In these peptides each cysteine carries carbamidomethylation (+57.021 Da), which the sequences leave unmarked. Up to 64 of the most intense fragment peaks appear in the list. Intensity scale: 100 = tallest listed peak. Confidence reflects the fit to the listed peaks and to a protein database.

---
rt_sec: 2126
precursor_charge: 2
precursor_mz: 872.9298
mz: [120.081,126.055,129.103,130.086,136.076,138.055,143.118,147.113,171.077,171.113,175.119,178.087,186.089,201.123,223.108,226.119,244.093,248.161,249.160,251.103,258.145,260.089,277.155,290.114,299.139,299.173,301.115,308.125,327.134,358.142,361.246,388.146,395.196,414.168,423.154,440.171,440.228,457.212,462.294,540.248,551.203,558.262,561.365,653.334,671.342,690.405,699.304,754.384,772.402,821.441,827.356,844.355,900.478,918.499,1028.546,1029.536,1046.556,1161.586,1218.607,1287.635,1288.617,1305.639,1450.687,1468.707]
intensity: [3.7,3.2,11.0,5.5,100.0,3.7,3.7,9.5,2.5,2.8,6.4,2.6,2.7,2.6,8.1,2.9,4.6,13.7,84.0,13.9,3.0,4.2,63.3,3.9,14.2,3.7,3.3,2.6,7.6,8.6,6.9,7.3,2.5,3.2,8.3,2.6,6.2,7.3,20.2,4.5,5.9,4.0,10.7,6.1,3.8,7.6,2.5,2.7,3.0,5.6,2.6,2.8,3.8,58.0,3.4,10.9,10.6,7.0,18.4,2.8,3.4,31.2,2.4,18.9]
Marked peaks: none made
Peptide matches: not identified
Measured neutral mass: 1743.845 Da

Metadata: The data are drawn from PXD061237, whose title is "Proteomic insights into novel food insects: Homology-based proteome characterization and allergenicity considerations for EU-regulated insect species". Conditions of this sample: material: dried whole insect powder. The peptides result from digestion with trypsin. Spectrometer: Q Exactive HF.